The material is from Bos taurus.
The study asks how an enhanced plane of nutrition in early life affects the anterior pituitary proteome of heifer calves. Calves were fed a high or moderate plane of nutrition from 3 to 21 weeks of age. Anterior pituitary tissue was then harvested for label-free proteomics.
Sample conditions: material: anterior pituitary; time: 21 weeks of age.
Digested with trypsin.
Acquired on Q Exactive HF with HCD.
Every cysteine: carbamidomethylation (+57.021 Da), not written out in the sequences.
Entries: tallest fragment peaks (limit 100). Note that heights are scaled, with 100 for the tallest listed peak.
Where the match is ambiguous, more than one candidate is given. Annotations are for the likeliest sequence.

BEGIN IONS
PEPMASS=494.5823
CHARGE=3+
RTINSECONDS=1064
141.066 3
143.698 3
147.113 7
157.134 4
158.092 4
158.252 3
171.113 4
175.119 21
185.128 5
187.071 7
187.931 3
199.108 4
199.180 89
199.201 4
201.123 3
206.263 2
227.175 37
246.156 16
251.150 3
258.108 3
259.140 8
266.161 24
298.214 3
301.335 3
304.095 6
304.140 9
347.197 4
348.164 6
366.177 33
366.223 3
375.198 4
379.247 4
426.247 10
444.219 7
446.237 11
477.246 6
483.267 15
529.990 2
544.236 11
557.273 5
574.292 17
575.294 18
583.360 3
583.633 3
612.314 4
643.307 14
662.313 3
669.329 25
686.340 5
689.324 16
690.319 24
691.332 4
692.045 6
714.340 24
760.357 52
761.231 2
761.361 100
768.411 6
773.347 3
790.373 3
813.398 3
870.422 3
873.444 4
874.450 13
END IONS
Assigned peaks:
* 175.119 = y1 +R
* 426.247 = y4 +PGP
* 483.267 = y5 +G
* 612.314 = y6 +E
* 669.329 = y7 +G
* 768.411 = y8 +V
* 544.236 = b4
* 643.307 = b5 +V
* 714.340 = b6 +A
* 813.398 = b7 +V
* 870.422 = b8 +G
* 158.092 = y1-NH3
Assignment: REEEVAVGEGPGPR [almost certain]
Formula: C61H100N20O23; Monoisotopic mass: 1480.7270 Da; Precursor mass error: -1.3 ppm; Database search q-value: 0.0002; Measured neutral mass: 1480.725 Da; Residues whose order the peaks leave open: R1-E4, P11-P13
Probably co-isolated: LLADQAEAR, charge 2, m/z 493.77; its peaks: b2 227.175, y2 246.156, b3 298.214, y3 375.198, y4 446.237, y5 574.292, y6 689.324, y7 760.357, y8 873.444